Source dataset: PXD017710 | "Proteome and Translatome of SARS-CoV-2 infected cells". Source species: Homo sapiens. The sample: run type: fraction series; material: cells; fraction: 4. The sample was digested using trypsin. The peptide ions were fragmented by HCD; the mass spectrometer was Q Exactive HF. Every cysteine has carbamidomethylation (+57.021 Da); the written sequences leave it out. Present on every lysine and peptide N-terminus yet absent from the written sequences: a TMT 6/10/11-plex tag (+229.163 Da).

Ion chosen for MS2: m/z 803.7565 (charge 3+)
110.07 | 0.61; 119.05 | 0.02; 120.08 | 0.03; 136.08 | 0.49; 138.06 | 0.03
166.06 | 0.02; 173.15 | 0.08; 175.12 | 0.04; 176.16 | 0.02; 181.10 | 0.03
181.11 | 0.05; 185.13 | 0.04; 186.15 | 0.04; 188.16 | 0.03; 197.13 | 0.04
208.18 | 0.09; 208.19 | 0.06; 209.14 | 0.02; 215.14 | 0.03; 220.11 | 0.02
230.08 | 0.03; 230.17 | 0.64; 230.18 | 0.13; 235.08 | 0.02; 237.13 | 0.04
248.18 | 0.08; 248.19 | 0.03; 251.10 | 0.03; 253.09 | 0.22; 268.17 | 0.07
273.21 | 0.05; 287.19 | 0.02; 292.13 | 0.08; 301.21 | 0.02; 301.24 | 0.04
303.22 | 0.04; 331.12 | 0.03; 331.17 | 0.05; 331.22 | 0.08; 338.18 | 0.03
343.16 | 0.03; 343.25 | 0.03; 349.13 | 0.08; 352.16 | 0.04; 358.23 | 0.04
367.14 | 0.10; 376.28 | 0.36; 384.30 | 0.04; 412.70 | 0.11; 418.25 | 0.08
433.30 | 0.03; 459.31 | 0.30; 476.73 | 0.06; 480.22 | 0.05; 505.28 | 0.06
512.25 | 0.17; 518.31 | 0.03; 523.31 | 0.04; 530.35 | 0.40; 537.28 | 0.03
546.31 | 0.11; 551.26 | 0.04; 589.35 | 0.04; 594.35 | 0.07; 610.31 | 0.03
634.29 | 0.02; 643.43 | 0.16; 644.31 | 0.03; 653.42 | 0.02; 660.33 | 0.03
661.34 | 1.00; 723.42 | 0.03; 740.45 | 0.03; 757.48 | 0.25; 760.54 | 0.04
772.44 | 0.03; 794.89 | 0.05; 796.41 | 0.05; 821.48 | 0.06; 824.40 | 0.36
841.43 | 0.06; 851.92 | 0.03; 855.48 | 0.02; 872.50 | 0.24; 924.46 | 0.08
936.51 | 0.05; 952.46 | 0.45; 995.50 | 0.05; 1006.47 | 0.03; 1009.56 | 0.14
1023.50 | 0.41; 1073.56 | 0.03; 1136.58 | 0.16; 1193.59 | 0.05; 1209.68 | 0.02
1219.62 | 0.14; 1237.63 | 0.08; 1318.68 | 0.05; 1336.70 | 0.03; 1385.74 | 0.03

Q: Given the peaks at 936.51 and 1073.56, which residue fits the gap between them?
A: A gap of 137.05 fits histidine (H), residue mass 137.06.

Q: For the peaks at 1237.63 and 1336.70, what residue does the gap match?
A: For a gap of 99.07, the match is valine (V), with residue mass 99.07.

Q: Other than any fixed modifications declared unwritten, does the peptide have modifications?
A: Yes - oxidation on M16.

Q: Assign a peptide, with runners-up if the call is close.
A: TSQDYQALTVHDNLAM(+15.99)K, 0.99

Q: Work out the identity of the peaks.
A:
| m/z | ion |
|---|---|
| 376.28 | y1+ +K |
| 523.31 | y2+ +M(+15.99) |
| 594.35 | y3+ +A |
| 821.48 | y5+ +NL |
| 936.51 | y6+ +D |
| 1073.56 | y7+ +H |
| 537.28 | y7++ |
| 331.22 | b1+ +T |
| 418.25 | b2+ +S |
| 546.31 | b3+ +Q |
| 661.34 | b4+ +D |
| 824.40 | b5+ +Y |
| 952.46 | b6+ +Q |
| 1023.50 | b7+ +A |
| 1136.58 | b8+ +L |
| 1237.63 | b9+ +T |
| 1336.70 | b10+ +V |
| 794.89 | b12++ +HD |
| 851.92 | b13++ +N |
| 459.31 | y2-CH4SO+ |
| 530.35 | y3-CH4SO+ |
| 643.43 | y4-CH4SO+ |
| 757.48 | y5-CH4SO+ |
| 872.50 | y6-CH4SO+ |
| 1009.56 | y7-CH4SO+ |
| 505.28 | y7-CH4SO++ |
| 1209.68 | y9-CH4SO+ |
| 644.31 | b4-NH3+ |
| 1006.47 | b7-NH3+ |
| 1219.62 | b9-H2O+ |
| 1318.68 | b10-H2O+ |
| 303.22 | a1+ |
| 518.31 | a3+ |
| 796.41 | a5+ |
| 924.46 | a6+ |
| 995.50 | a7+ |
| 185.13 | internal-AL |
| 197.13 | internal-LT-H2O |
| 209.14 | internal-VH-CO |
| 215.14 | internal-LT |
| 230.08 | internal-DN |
| 237.13 | internal-VH |
| 253.09 | internal-HD |
| 292.13 | internal-YQ |
| 331.12 | internal-SQD |
| 338.18 | internal-TVH |
| 343.16 | internal-DNL |
| 352.16 | internal-VHD |
| 367.14 | internal-HDN |
| 480.22 | internal-HDNL |
| 110.07 | imm(H) |
| 136.08 | imm(Y) |
| 230.17 | intact tag |

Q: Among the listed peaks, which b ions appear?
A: b1, b2, b3, b4, b5, b6, b7, b8, b9, b10, b12 and b13.

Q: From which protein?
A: Condensin complex subunit 3 (NCAPG, Q9BPX3), residues 817 to 833.

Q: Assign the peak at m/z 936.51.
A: m/z 936.51 is due to y6+, that is, the last 6 residues (DNLAMK), charge 1+.

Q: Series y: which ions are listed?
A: y1, y2, y3, y5, y6 and y7.